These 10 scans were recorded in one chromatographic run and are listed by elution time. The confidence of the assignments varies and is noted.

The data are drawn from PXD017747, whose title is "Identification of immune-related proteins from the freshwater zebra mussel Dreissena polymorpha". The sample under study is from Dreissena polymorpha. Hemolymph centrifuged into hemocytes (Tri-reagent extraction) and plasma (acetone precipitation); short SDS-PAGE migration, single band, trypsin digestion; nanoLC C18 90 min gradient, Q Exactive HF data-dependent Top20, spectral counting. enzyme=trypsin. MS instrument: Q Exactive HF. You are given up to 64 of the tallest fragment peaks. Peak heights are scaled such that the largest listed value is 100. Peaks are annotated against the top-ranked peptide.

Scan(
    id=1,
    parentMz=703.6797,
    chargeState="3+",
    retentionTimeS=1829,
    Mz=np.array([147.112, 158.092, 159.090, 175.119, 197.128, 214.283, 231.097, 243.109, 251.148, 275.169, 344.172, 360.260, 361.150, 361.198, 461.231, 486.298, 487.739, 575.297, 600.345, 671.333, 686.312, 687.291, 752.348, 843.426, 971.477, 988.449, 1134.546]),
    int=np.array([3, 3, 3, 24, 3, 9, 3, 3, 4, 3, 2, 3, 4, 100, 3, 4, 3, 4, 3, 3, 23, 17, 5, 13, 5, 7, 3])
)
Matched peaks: y(1) at 175.119 | y(4) at 486.298 | y(5) at 600.345 | y(7) at 843.426 | y(8) at 971.477 | y(9) at 1134.546 | b(9)(2+) at 487.739 | y(1)-NH3 at 158.092
Putative IDs: {"ASQKGM(ox)INQYQNENPTLR at M+1": 0.90}
Mods: oxidation on M6 | Matched intensity: 23% | Bond coverage: 6 of 17 | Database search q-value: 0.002

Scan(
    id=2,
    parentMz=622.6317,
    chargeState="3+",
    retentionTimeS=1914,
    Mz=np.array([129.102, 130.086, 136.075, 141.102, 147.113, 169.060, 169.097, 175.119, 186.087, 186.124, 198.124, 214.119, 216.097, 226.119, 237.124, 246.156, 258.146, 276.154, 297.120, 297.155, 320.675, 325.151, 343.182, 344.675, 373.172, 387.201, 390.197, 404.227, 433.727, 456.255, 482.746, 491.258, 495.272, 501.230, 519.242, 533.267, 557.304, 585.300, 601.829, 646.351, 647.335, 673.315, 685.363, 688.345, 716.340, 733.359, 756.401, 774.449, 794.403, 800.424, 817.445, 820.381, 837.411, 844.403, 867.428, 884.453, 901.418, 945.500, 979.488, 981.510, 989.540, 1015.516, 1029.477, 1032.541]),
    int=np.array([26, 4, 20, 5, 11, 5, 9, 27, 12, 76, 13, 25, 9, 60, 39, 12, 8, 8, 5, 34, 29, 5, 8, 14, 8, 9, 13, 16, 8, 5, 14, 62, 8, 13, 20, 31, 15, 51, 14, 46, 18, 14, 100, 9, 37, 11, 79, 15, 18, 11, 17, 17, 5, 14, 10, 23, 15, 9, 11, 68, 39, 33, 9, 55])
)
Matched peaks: y(1) at 147.113 | y(2) at 276.154 | y(3) at 390.197 | y(4) at 519.242 | y(6) at 837.411 | b(4) at 456.255 | b(5) at 585.300 | b(6) at 716.340 | b(7) at 844.403 | b(8) at 901.418 | b(9) at 1029.477 | y(1)-H2O at 129.102 | y(1)-NH3 at 130.086 | y(2)-H2O at 258.146 | y(3)-NH3 at 373.172 | y(4)-H2O at 501.230 | y(5)-NH3 at 673.315 | y(6)-NH3 at 820.381 | a(5) at 557.304 | a(6) at 688.345
Putative IDs: {"LARDEMQGQFK(carb)ENEK": 0.85, "none of these": 0.15}
Mods: carbamylation on K11 | Matched intensity: 21% | Bond coverage: 10 of 14 | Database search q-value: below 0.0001

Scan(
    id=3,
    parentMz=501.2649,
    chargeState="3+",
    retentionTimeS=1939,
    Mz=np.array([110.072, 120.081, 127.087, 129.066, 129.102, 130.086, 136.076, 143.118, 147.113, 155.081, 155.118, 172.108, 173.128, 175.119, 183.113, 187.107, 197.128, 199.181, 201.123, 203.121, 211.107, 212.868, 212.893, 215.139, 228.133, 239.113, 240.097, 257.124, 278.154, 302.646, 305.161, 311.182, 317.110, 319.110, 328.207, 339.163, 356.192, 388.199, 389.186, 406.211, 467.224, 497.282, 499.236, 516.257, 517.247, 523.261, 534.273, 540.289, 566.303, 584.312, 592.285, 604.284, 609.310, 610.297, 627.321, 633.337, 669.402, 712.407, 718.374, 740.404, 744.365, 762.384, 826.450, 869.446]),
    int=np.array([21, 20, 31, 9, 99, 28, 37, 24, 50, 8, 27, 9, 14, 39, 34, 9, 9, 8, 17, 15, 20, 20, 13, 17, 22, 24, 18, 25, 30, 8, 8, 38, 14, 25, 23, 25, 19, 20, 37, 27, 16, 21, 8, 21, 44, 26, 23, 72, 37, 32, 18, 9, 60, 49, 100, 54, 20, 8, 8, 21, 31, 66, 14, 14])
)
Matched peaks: y(1) at 147.113 | y(2) at 278.154 | y(3) at 406.211 | y(4) at 534.273 | y(5) at 633.337 | y(6) at 762.384 | b(2) at 328.207 | b(4) at 540.289 | b(5) at 627.321 | b(6) at 740.404 | b(7) at 869.446 | y(1)-H2O at 129.102 | y(1)-NH3 at 130.086 | y(3)-H2O at 388.199 | y(3)-NH3 at 389.186 | y(4)-H2O at 516.257 | y(4)-NH3 at 517.247 | y(6)-H2O at 744.365 | b(2)-NH3 at 311.182 | b(4)-NH3 at 523.261 | b(5)-H2O at 609.310 | b(5)-NH3 at 610.297 | b(5)-H2O(2+) at 305.161 | a(6) at 712.407 | internal SI-CO at 173.128 | internal SI-H2O at 183.113 | internal SI at 201.123 | internal VQ at 228.133 | internal QQ at 257.124 | internal VQQ at 356.192
Putative IDs: {"RK(carb)PDSIEVQQMK": 0.80, "(carb)-RKPDSIEVQQMK": 0.05}

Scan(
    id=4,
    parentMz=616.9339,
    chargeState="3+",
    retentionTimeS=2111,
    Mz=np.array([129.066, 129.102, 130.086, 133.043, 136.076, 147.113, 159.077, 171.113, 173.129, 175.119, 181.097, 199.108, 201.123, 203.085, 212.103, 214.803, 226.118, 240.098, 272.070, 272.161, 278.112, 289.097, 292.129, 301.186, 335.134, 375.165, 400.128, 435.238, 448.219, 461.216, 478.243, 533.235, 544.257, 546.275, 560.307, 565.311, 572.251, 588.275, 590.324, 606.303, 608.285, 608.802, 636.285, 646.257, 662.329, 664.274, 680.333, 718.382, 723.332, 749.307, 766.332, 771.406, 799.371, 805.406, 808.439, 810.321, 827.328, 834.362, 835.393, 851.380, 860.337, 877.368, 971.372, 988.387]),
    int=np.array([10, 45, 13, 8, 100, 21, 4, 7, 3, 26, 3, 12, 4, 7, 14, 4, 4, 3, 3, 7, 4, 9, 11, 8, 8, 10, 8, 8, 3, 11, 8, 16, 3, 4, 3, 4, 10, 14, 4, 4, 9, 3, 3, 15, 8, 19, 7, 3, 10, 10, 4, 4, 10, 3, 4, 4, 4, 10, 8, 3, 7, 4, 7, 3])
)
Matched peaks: y(1) at 147.113 | y(3) at 478.243 | y(4) at 606.303 | y(5) at 766.332 | b(2) at 199.108 | b(5) at 533.235 | b(6) at 664.274 | y(1)-H2O at 129.102 | y(1)-NH3 at 130.086 | y(2)-NH3 at 301.186 | y(3)-NH3 at 461.216 | y(5)-NH3 at 749.307 | y(6)-NH3 at 877.368 | b(2)-H2O at 181.097 | a(2) at 171.113 | internal PN at 212.103 | internal NY at 278.112 | internal QC(cam) at 289.097 | internal YQ at 292.129 | internal NYG at 335.134 | internal PNY at 375.165 | immonium C(cam) at 133.043 | immonium Y at 136.076
Putative IDs: {"TPNYGMYQQC(cam)QC(cam)K(carb)K": 0.90}
Mods: carbamidomethylation on C10, carbamidomethylation on C12 and carbamylation on K13 | Matched intensity: 57% | Bond coverage: 7 of 13 | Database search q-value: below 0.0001

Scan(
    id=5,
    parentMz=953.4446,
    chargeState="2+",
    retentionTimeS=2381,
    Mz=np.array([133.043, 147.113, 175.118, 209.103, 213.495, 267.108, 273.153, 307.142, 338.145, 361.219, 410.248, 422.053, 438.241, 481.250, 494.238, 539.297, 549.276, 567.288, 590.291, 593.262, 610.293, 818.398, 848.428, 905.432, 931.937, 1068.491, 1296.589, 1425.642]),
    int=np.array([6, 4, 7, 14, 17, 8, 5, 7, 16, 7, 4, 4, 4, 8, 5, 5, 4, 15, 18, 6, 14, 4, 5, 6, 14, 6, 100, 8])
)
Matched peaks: y(1) at 175.118 | y(3) at 361.219 | y(5) at 590.291 | y(7) at 818.398 | y(8) at 905.432 | y(9) at 1068.491 | y(11) at 1296.589 | y(12) at 1425.642 | b(2) at 273.153 | b(4) at 481.250 | b(5) at 610.293 | b(5)-NH3 at 593.262 | internal AH at 209.103 | internal HE at 267.108 | internal AHE at 338.145
Putative IDs: {"TK(carb)AHEPMYSIDNDVSR": 0.65, "(carb)-TKAHEPMYSIDNDVSR": 0.25}

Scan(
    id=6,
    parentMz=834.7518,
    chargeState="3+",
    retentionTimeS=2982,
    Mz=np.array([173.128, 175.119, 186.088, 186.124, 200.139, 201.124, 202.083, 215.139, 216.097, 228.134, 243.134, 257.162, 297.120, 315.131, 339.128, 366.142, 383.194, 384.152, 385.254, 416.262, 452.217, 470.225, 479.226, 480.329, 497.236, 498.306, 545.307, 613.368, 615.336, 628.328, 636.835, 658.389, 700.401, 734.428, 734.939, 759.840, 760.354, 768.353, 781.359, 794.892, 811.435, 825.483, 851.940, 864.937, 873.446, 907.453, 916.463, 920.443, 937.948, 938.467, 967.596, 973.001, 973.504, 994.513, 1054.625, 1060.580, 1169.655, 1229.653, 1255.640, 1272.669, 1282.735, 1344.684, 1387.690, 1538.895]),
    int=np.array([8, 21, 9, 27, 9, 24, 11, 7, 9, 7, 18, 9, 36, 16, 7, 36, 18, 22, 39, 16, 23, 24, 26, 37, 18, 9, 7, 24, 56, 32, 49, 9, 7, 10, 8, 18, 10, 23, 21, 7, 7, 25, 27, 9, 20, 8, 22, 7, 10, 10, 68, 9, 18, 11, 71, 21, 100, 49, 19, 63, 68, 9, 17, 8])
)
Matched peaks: y(9) at 1060.580 | y(11) at 1272.669 | y(11)(2+) at 636.835 | y(12) at 1387.690 | y(16)(2+) at 873.446 | y(17)(2+) at 937.948 | y(18)(2+) at 994.513 | b(3) at 315.131 | b(6) at 628.328 | y(11)-NH3 at 1255.640 | y(16)-NH3(2+) at 864.937 | b(3)-H2O at 297.120 | b(4)-H2O at 384.152 | b(5)-H2O at 497.236
Putative IDs: {"EGQSLLEGTSIDPDATTRGQQK(carb)K": 0.35, "none of these": 0.65}

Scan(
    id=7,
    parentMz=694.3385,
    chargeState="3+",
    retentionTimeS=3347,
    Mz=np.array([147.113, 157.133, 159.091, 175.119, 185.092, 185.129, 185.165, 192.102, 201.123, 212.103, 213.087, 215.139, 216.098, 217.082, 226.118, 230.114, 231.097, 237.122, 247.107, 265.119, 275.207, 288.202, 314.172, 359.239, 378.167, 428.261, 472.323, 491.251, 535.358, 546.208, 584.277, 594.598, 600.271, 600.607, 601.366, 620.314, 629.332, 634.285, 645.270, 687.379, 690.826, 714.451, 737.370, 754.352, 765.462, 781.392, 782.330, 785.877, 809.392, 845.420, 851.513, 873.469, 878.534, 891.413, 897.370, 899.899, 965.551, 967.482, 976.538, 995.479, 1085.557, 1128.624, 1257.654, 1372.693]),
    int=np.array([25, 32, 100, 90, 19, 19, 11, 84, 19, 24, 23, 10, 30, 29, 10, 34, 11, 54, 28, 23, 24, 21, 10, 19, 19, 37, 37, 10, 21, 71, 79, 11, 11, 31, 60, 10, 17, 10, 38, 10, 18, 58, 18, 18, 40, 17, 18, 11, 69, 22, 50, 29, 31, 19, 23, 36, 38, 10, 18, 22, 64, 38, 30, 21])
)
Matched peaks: y(1) at 175.119 | y(4) at 428.261 | y(7) at 873.469 | y(9) at 1085.557 | b(6) at 584.277 | b(8) at 809.392 | b(9) at 995.479 | a(8) at 781.392 | immonium W at 159.091
Putative IDs: {"SGRPADPQWPDWMKPGVR at M+1": 0.70, "none of these": 0.30}

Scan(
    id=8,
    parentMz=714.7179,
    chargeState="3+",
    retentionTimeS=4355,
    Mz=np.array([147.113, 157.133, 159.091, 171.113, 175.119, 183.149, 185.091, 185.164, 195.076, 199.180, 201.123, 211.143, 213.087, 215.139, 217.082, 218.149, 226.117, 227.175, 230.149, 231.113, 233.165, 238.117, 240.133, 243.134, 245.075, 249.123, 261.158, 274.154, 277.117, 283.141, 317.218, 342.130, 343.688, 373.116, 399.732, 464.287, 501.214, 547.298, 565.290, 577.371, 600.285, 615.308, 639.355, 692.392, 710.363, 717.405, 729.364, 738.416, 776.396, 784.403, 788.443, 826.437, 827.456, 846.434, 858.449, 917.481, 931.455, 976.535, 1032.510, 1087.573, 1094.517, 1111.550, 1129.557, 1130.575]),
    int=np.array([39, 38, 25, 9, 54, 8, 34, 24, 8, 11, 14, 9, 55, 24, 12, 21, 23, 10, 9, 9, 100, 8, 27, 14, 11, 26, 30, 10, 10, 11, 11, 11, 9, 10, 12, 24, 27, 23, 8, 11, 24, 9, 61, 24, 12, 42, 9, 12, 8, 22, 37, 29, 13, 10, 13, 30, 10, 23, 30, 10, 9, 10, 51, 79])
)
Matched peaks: y(1) at 175.119 | y(4) at 547.298 | y(4)(2+) at 274.154 | y(6) at 717.405 | y(7) at 788.443 | y(8) at 917.481 | y(9) at 1032.510 | y(10) at 1129.557 | y(10)(2+) at 565.290 | b(7) at 784.403 | y(10)-H2O at 1111.550 | a(2) at 157.133 | internal PDE at 342.130 | internal PDC(cam) at 373.116 | internal PDC(cam)K at 501.214
Putative IDs: {"ALPDC(cam)KVIIPDEAGLC(cam)VLR at M+3": 0.90}
Mods: carbamidomethylation on C5 and carbamidomethylation on C16 | Matched intensity: 29% | Bond coverage: 8 of 18 | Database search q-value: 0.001

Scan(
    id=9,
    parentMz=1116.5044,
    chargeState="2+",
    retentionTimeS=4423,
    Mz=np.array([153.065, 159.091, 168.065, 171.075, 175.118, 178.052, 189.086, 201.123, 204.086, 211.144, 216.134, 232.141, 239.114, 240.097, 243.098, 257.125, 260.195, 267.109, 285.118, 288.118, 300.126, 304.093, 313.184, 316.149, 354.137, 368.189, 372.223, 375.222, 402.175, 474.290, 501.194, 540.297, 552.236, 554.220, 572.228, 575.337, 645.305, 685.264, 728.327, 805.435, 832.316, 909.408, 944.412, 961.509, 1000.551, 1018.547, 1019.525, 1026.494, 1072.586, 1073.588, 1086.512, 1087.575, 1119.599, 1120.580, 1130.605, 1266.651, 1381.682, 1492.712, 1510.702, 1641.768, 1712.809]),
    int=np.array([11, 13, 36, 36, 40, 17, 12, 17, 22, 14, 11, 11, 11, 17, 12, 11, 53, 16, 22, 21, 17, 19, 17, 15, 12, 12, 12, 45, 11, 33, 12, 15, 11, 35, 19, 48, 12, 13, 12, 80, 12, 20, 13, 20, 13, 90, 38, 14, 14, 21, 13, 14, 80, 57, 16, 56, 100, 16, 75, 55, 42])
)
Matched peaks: y(2) at 260.195 | y(3) at 375.222 | y(4) at 474.290 | y(5) at 575.337 | y(7) at 805.435 | y(9) at 961.509 | y(10) at 1018.547 | y(11) at 1119.599 | y(12) at 1266.651 | y(13) at 1381.682 | y(14) at 1510.702 | y(15) at 1641.768 | y(16) at 1712.809 | y(10)-H2O at 1000.551 | y(14)-H2O at 1492.712 | b(4)-H2O at 285.118 | b(6)-H2O at 501.194 | b(7)-H2O at 572.228 | b(9)-H2O at 832.316 | internal ST-H2O at 171.075 | internal ST at 189.086 | internal VT at 201.123 | internal SEA at 288.118 | internal TVD at 316.149
Putative IDs: {"GGSTSEAMEDFTGGVTETVDLK at M+1": 0.99}
Mods: none | Matched intensity: 60% | Bond coverage: 13 of 21 | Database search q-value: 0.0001

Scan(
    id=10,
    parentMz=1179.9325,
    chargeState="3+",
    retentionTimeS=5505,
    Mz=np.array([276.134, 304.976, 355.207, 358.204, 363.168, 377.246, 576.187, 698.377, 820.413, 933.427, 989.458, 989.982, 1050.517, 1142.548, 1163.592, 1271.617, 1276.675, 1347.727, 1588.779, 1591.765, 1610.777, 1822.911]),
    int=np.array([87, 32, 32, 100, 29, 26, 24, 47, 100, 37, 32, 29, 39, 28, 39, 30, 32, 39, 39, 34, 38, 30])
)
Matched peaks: y(7) at 820.413 | y(9) at 1050.517 | y(10) at 1163.592 | y(11) at 1276.675 | y(12) at 1347.727 | b(6) at 698.377 | b(16)(2+) at 933.427 | b(17)(2+) at 989.982
Putative IDs: {"DLRAELKC(cam)ETSGNFEN(deam)LLVALLETPINYDAK": 0.55, "DLRAELKC(cam)ETSGN(deam)FENLLVALLETPINYDAK": 0.20, "DLRAELKC(cam)ETSGNFENLLVALLETPINYDAK at M+1": 0.15}